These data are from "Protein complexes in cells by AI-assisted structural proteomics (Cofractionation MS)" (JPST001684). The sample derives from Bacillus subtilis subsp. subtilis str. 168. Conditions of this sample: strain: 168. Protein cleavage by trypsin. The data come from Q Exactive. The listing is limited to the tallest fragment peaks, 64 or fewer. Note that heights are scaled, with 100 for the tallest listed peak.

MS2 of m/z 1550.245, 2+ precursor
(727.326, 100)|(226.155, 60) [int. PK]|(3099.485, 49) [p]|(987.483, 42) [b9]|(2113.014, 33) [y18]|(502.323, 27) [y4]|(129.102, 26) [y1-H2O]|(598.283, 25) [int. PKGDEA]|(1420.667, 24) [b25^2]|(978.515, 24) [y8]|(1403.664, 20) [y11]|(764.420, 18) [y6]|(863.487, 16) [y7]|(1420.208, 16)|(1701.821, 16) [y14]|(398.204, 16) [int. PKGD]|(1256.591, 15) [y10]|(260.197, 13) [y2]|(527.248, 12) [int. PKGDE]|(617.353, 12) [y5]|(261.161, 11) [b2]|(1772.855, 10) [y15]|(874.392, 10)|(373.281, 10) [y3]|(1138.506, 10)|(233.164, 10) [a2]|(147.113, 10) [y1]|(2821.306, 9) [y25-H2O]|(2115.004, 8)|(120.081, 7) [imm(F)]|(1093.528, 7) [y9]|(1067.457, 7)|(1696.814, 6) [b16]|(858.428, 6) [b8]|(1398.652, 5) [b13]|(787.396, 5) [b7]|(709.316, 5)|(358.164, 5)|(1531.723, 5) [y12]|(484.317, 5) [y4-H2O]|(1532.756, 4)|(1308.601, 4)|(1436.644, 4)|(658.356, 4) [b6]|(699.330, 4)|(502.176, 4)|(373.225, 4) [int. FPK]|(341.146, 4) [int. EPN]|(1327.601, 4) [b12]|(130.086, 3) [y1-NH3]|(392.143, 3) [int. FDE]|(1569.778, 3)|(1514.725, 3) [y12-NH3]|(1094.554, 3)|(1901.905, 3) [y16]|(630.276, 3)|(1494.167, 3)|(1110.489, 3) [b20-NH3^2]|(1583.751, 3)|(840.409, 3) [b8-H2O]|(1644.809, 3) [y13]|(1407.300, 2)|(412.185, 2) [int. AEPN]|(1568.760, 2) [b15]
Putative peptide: IFPKGDEAEPNEAGLQFYDDVFDELLK
Estimated probability: 99%
Other candidates: -
Modified residues: none
Chemical formula: C142H207N31O47
Monoisotopic mass: 3098.4761 Da
Explained intensity: 75%
Cleavages seen: 21 of 26
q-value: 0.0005
From protein: Aryl-phospho-beta-D-glucosidase BglA (bglA, P42973)
Position in protein: 93-119
Taxon: Bacillus subtilis
Neutral mass: 3098.475 Da